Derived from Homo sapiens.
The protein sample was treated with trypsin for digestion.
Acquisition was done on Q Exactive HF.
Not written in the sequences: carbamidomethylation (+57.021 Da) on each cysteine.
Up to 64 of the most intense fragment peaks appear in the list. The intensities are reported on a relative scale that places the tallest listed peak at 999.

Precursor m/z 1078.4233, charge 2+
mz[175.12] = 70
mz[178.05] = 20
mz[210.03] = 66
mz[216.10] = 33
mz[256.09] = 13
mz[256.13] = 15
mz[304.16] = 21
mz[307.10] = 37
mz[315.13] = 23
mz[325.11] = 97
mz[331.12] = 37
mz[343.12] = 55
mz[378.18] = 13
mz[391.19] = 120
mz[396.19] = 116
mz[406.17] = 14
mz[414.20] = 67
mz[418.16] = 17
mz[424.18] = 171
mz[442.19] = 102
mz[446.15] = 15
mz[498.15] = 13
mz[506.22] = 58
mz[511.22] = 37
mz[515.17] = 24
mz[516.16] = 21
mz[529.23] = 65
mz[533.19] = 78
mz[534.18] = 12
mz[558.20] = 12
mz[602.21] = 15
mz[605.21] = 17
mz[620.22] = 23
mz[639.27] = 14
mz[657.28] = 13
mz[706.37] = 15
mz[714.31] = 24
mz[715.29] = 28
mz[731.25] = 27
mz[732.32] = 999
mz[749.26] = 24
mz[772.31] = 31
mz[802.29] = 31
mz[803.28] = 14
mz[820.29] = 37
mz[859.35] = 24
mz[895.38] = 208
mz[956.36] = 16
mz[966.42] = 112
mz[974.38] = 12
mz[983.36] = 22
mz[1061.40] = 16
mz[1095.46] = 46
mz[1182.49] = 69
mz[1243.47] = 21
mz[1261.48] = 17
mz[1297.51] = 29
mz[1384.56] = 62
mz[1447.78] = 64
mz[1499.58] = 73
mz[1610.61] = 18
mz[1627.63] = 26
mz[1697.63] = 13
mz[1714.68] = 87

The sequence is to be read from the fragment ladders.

Precursor record: m/z 1078.4233 | charge 2+ | neutral mass 2154.832 Da.

y ions read from the C-terminal end; the starting point is water plus a proton (19.018):
y1 175.12: +156.10 = R
y2 304.16: +129.04 = E
y3 391.19: +87.03 = S
y4 506.22: +115.03 = D
y6 732.32: +226.10 = a mass that would fit E + P
y7 895.38: +163.06 = Y
y8 966.42: +71.04 = A
y9 1095.46: +129.04 = E
y10 1182.49: +87.03 = S
y11 1297.51: +115.02 = D
y12 1384.56: +87.05 = S
y13 1499.58: +115.02 = D
y14 1627.63: +128.05 = Q
y15 1714.68: +87.05 = S
MH+ exceeds the last y ion by 441.16, corresponding to a gap of unknown composition

b ladder from the N-terminus, baseline proton = 1.007:
b? 256.09: +255.08 = a gap of unknown composition
b? 343.12: +87.03 = S
b? 442.19: +99.07 = V
b? 529.23: +87.04 = S
b? 657.28: +128.05 = Q
b? 772.31: +115.03 = D
b? 859.35: +87.04 = S
b? 974.38: +115.03 = D
b? 1061.40: +87.02 = S
b? 1261.48: +200.08 = a mass that would fit A + E

From these steps alone: <255.08>SVSQDSDSEAY<226.10>DSER.

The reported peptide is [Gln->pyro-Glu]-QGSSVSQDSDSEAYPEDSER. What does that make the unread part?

255.08 Da is [Gln->pyro-Glu]-QGS, whose residues add up to 255.086.
226.10 Da is PE, whose residues add up to 226.095.
Calculated mass 2154.846 Da; observed 2154.832 Da.

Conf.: 0.90
Matched peaks:
* 175.12 = y1
* 216.10 = int(SQ)
* 256.09 = b3
* 304.16 = y2
* 315.13 = a4
* 325.11 = b4-H2O
* 331.12 = int(SQD)
* 343.12 = b4
* 391.19 = y3
* 414.20 = a5
* 418.16 = int(SQDS)
* 424.18 = b5-H2O
* 442.19 = b5
* 446.15 = int(QDSD)
* 506.22 = y4
* 511.22 = b6-H2O
* 529.23 = b6
* 558.20 = int(PEDSE)
* 639.27 = b7-H2O
* 657.28 = b7
* 714.31 = y6-H2O
* 715.29 = y6-NH3
* 732.32 = y6
* 772.31 = b8
* 859.35 = b9
* 895.38 = y7
* 956.36 = b10-H2O
* 966.42 = y8
* 974.38 = b10
* 1061.40 = b11
* 1095.46 = y9
* 1182.49 = y10
* 1243.47 = b13-H2O
* 1261.48 = b13
* 1297.51 = y11
* 1384.56 = y12
* 1499.58 = y13
* 1610.61 = y14-NH3
* 1627.63 = y14
* 1697.63 = y15-NH3
* 1714.68 = y15